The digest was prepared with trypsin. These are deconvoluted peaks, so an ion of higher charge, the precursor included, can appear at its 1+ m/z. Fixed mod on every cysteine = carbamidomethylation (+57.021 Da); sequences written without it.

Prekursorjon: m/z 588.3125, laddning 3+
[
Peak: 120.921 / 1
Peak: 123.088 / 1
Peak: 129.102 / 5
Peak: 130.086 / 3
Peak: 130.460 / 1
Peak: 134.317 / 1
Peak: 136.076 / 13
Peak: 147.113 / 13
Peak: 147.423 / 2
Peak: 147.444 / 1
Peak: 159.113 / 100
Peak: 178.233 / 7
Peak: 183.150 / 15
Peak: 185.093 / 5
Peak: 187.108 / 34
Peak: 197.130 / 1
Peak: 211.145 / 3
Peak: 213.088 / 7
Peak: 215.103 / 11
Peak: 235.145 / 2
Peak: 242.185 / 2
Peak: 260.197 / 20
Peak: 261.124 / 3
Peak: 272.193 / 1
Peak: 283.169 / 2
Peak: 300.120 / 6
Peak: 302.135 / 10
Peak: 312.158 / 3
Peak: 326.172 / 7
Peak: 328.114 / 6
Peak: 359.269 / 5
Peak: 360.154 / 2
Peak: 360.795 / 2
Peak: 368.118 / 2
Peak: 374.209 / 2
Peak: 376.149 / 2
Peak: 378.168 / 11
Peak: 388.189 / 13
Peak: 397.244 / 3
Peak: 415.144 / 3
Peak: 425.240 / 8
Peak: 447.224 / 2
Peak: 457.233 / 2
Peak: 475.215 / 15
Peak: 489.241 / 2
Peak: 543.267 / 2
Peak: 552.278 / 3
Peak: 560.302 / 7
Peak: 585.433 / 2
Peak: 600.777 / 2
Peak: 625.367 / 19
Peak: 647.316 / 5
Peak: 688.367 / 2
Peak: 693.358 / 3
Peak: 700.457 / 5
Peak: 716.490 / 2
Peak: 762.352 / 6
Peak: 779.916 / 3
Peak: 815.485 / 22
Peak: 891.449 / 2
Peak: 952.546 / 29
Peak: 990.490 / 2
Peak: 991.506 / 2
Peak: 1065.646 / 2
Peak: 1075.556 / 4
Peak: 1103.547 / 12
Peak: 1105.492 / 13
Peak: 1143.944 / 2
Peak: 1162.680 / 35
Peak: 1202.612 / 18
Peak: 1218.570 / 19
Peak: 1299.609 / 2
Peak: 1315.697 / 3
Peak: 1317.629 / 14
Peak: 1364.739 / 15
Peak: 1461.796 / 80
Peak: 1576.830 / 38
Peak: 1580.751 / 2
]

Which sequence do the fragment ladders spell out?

The precursor ion at m/z 588.3125 carries charge 3+, so its neutral mass is 1761.916 Da.

The y series goes from the C-terminus, and its starting value is water plus a proton (19.018):
y1 147.113: +128.095 = K
y2 260.197: +113.084 = L/I
y3 359.269: +99.072 = V
y5 585.433: +226.164 = a gap consistent with L/I + L/I
y6 700.457: +115.024 = D
y7 815.485: +115.028 = a gap consistent with D
y8 952.546: +137.061 = H
y10 1162.680: +210.134 = perhaps L/I + P (order unknown)
y12 1364.739: +202.059 = perhaps A + M, or D + S (order unknown)
y13 1461.796: +97.057 = P
y14 1576.830: +115.034 = D
From: last y ion; to: whole peptide (MH+); difference: 186.09 = perhaps W, or S + V (order unknown)

b-ion ladder, read starting at the N-terminus, from a single proton (1.007):
b2 187.108: +186.101 = perhaps S + V (order unknown)
b3 302.135: +115.027 = D

Putting the steps together: {186.101}DP{202.059}{210.134}H{115.028}D{226.164}VLK. This is not a full sequence. L stands for leucine or isoleucine, which have the same mass.

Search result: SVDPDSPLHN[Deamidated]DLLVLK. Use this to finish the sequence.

Gap 186.101 -> SV (186.100)
Gap 202.059 -> DS (202.059)
Gap 210.134 -> PL (210.137)
Gap 115.028 -> N[Deamidated] (115.027)
Gap 226.164 -> LL (226.168)
The peptide's calculated mass is 1761.915 Da.

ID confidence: very strong, 99%
Fragment assignments: [(147.113, "y1"), (260.197, "y2"), (359.269, "y3"), (585.433, "y5"), (700.457, "y6"), (815.485, "y7"), (952.546, "y8"), (1162.680, "y10"), (625.367, "y11++"), (1364.739, "y12"), (1461.796, "y13"), (1576.830, "y14"), (187.108, "b2"), (302.135, "b3"), (129.102, "y1-H2O"), (130.086, "y1-NH3"), (242.185, "y2-H2O"), (779.916, "y14-H2O++"), (159.113, "a2"), (183.150, "internal-PL-CO"), (185.093, "internal-SP"), (211.145, "internal-PL"), (213.088, "internal-DP"), (215.103, "internal-VD"), (300.120, "internal-PDS"), (328.114, "internal-DPD"), (368.118, "internal-HN[Deamidated]D"), (415.144, "internal-DPDS"), (457.233, "internal-N[Deamidated]DLL"), (647.316, "internal-PDSPLH")]